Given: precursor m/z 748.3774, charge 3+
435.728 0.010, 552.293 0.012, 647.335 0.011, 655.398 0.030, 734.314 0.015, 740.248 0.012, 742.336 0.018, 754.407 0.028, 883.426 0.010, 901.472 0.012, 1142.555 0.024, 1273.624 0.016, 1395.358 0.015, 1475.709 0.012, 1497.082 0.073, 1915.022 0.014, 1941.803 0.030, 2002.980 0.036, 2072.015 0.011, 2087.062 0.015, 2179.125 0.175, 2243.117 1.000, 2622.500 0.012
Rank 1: RILQQDWSDLM[+15.9949]ADPAGVRR, probability 60%
Precursor neutral mass: 2242.110 Da
Annotation:
655.398 y6
2087.062 y18
754.407 b6
1142.555 b9

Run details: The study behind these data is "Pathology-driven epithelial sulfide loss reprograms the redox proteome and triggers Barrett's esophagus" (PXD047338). Origin (species): Homo sapiens. Sample details: material: esophageal biopsy. For digestion, trypsin was used. MS/MS acquired on timsTOF Pro 2.